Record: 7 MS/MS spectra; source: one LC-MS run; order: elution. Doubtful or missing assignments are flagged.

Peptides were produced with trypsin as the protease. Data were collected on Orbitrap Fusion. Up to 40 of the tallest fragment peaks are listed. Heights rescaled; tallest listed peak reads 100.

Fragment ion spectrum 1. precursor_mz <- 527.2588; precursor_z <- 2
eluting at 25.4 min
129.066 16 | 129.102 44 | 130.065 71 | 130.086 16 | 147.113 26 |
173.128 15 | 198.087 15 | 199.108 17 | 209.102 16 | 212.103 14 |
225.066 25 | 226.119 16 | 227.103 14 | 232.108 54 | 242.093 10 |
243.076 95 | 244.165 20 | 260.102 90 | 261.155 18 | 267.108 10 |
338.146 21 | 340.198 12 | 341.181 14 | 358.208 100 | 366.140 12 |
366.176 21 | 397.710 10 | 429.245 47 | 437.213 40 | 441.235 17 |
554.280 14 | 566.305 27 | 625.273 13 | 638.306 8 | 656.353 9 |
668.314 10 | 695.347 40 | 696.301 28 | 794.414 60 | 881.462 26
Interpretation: GW(ox)VEHAPNK - more likely than not, 75%
Annotation:
129.066 16 n/a | 129.102 44 y1-H2O | 130.065 71 n/a | 130.086 16 y1-NH3 | 147.113 26 y1 |
173.128 15 n/a | 198.087 15 n/a | 199.108 17 n/a | 209.102 16 internal HA | 212.103 14 internal PN |
225.066 25 n/a | 226.119 16 n/a | 227.103 14 n/a | 232.108 54 a2 | 242.093 10 b2-H2O |
243.076 95 n/a | 244.165 20 n/a | 260.102 90 b2 | 261.155 18 y2 | 267.108 10 internal EH |
338.146 21 internal EHA | 340.198 12 y3-H2O | 341.181 14 y3-NH3 | 358.208 100 y3 | 366.140 12 n/a |
366.176 21 internal VEH | 397.710 10 y7^2 | 429.245 47 y4 | 437.213 40 internal VEHA | 441.235 17 n/a |
554.280 14 n/a | 566.305 27 y5 | 625.273 13 b5 | 638.306 8 n/a | 656.353 9 n/a |
668.314 10 n/a | 695.347 40 y6 | 696.301 28 n/a | 794.414 60 y7 | 881.462 26 n/a

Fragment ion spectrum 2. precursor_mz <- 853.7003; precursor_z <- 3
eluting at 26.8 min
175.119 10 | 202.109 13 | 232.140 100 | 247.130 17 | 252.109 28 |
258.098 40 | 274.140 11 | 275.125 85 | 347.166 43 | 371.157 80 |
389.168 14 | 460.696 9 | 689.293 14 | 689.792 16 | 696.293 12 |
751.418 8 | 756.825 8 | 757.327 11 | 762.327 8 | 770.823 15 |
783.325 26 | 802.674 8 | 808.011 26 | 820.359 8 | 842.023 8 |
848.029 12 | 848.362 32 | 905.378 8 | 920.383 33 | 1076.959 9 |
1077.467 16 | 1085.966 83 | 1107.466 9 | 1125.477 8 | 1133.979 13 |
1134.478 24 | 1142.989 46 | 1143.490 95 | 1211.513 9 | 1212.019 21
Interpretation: unassigned

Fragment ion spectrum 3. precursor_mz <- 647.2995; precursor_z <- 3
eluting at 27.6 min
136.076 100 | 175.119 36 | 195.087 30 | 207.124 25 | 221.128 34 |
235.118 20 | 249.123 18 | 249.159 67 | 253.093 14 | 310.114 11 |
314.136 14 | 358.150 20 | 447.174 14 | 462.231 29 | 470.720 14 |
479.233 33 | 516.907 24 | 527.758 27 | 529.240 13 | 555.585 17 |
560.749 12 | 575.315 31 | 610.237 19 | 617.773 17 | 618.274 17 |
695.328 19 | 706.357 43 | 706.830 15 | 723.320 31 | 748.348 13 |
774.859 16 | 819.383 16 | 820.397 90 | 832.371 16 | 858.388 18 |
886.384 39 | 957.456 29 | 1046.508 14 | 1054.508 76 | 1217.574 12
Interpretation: no confident match

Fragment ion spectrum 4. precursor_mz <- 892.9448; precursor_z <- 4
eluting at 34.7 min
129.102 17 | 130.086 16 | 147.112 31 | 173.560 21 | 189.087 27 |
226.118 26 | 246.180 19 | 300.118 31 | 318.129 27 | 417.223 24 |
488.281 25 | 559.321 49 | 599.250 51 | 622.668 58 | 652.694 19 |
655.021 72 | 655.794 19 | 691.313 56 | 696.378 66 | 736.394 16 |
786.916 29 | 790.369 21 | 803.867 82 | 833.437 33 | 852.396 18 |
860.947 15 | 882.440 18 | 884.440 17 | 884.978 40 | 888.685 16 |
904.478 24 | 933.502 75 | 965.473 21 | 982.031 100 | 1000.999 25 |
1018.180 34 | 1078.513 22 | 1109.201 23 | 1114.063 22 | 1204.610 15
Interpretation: unknown

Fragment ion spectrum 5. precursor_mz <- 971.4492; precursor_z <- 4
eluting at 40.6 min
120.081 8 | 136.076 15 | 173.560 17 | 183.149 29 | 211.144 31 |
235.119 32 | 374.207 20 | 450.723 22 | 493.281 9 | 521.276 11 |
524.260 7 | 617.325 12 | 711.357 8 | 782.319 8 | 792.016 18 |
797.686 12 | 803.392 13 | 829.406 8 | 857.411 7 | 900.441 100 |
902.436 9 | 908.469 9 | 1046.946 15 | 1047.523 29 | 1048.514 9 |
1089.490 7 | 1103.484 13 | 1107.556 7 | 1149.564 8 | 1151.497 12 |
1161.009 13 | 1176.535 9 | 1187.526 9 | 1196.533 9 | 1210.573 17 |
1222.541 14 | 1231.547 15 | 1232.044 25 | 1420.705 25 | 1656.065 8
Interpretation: HPNYGFITYETSQAAHDC(cam)LN(deam)AAPLYFPGEGAEGGVK - more likely than not, 70% or HPNYGFITYETSQAAHDC(cam)LNAAPLYFPGEGAEGGVK as its M+1 isotope - less likely, 20%
Deamidation and a 13C precursor both add about 1 Da.
Annotation, taking the likeliest candidate:
120.081 8 imm F | 136.076 15 imm Y | 173.560 17 n/a | 183.149 29 internal PL-CO | 211.144 31 internal PL |
235.119 32 b2 | 374.207 20 internal PLY | 450.723 22 y10^2 | 493.281 9 n/a | 521.276 11 internal PLYF |
524.260 7 y11^2 | 617.325 12 y7 | 711.357 8 n/a | 782.319 8 n/a | 792.016 18 n/a |
797.686 12 n/a | 803.392 13 y9 | 829.406 8 b7 | 857.411 7 n/a | 900.441 100 y10 |
902.436 9 n/a | 908.469 9 n/a | 1046.946 15 b18^2 | 1047.523 29 y11 | 1048.514 9 n/a |
1089.490 7 b29^3 | 1103.484 13 b19^2 | 1107.556 7 n/a | 1149.564 8 n/a | 1151.497 12 n/a |
1161.009 13 b20^2 | 1176.535 9 n/a | 1187.526 9 b21-H2O^2 | 1196.533 9 b21^2 | 1210.573 17 y12 |
1222.541 14 b10 | 1231.547 15 n/a | 1232.044 25 b22^2 | 1420.705 25 y14 | 1656.065 8 n/a

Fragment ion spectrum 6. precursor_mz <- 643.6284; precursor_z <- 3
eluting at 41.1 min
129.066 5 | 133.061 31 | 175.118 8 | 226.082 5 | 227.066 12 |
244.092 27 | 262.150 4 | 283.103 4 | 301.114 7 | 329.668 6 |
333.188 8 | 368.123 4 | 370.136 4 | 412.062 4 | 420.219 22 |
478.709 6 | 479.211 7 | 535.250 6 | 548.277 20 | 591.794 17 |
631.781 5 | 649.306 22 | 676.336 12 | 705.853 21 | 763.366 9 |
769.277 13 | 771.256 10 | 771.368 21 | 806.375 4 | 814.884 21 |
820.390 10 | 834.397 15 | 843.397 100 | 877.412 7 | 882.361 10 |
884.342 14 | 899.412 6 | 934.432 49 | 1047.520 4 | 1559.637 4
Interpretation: DQGSMLDLIGGGSQQSASR, carrying a sodium ion in place of a proton (+21.982 Da) at an undetermined site - highly likely, 90%
Annotation:
129.066 5 n/a | 133.061 31 n/a | 175.118 8 y1 | 226.082 5 b2-H2O | 227.066 12 b2-NH3 |
244.092 27 b2 | 262.150 4 y2 | 283.103 4 b3-H2O | 301.114 7 b3 | 329.668 6 y6-H2O^2 |
333.188 8 y3 | 368.123 4 n/a | 370.136 4 b4-H2O | 412.062 4 n/a | 420.219 22 y4 |
478.709 6 n/a | 479.211 7 n/a | 535.250 6 n/a | 548.277 20 y5 | 591.794 17 n/a |
631.781 5 n/a | 649.306 22 y13^2 | 676.336 12 y6 | 705.853 21 y14^2 | 763.366 9 y7 |
769.277 13 b7 | 771.256 10 n/a | 771.368 21 y15^2 | 806.375 4 y16-NH3^2 | 814.884 21 y16^2 |
820.390 10 y8 | 834.397 15 y17-H2O^2 | 843.397 100 y17^2 | 877.412 7 y9 | 882.361 10 b8 |
884.342 14 n/a | 899.412 6 n/a | 934.432 49 y10 | 1047.520 4 y11 | 1559.637 4 n/a

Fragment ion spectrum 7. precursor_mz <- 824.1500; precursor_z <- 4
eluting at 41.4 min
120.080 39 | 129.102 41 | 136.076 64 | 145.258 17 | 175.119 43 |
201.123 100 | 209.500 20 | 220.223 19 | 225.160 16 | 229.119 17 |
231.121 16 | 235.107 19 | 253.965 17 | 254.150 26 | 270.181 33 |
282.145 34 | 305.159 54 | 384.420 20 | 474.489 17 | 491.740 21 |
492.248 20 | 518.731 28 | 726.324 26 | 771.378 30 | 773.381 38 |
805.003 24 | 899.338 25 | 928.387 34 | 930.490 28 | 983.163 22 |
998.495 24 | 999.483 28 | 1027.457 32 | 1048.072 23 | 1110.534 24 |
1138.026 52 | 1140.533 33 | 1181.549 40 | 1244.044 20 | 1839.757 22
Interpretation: VGLIQFC(cam)ISPPKTDMDHNVIVSDYAAMDR as its M+1 isotope - highly likely, 90%
Annotation:
120.080 39 imm F | 129.102 41 a2 | 136.076 64 imm Y | 145.258 17 n/a | 175.119 43 y1 |
201.123 100 n/a | 209.500 20 n/a | 220.223 19 n/a | 225.160 16 n/a | 229.119 17 n/a |
231.121 16 n/a | 235.107 19 n/a | 253.965 17 n/a | 254.150 26 n/a | 270.181 33 b3 |
282.145 34 internal SPP | 305.159 54 n/a | 384.420 20 n/a | 474.489 17 n/a | 491.740 21 n/a |
492.248 20 n/a | 518.731 28 n/a | 726.324 26 y6 | 771.378 30 n/a | 773.381 38 n/a |
805.003 24 n/a | 899.338 25 n/a | 928.387 34 y8 | 930.490 28 n/a | 983.163 22 n/a |
998.495 24 n/a | 999.483 28 n/a | 1027.457 32 y9 | 1048.072 23 n/a | 1110.534 24 n/a |
1138.026 52 y20^2 | 1140.533 33 y10 | 1181.549 40 y21^2 | 1244.044 20 n/a | 1839.757 22 n/a